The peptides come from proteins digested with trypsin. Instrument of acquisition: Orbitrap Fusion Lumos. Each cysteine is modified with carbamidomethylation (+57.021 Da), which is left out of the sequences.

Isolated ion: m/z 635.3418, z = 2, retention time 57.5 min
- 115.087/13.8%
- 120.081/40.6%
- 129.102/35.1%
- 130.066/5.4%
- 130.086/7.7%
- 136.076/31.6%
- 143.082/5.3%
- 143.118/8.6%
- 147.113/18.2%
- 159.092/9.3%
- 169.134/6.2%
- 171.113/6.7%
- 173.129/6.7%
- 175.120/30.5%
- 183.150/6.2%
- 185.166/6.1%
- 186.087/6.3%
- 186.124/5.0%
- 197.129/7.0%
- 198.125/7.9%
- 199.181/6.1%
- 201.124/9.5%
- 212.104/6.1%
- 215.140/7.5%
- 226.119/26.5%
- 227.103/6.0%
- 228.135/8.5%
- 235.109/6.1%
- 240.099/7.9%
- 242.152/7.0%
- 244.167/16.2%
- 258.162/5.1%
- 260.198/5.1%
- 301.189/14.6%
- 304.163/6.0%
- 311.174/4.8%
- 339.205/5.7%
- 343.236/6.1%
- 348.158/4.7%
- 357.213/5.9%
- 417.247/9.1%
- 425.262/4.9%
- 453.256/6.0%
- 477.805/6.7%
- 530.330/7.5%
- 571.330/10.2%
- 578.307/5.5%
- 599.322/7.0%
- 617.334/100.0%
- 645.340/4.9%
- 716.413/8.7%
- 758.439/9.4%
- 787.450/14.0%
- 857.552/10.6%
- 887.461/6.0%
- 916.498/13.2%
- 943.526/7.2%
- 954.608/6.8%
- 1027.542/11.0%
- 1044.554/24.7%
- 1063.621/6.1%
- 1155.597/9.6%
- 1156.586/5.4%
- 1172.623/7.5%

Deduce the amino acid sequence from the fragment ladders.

From precursor m/z 635.3418 and charge 2+, the neutral mass comes to 1268.669 Da.

y ladder, read from the C-terminal end, beginning with water plus a proton (19.018):
y1 175.120: +156.102 = R
y2 304.163: +129.043 = E
y3 417.247: +113.084 = L/I
y4 530.330: +113.083 = L/I
y5 716.413: +186.083 = W
y6 787.450: +71.037 = A
y7 916.498: +129.048 = E
y8 1044.554: +128.056 = Q
y9 1172.623: +128.069 = Q
From the final y ion to the whole peptide (MH+): 97.05 = P

The peptide comes out as PQQEAWIIER, calculated mass 1268.651 Da. The mass differences alone cannot distinguish L from I.

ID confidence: strong, 90%
Peak labels:
| m/z | ion |
|---|---|
| 159.092 | W immonium |
| 175.120 | y1+ |
| 198.125 | a2+ |
| 226.119 | b2+ |
| 304.163 | y2+ |
| 417.247 | y3+ |
| 530.330 | y4+ |
| 716.413 | y5+ |
| 787.450 | y6+ |
| 916.498 | y7+ |
| 1044.554 | y8+ |
| 1155.597 | y9-NH3+ |
| 1172.623 | y9+ |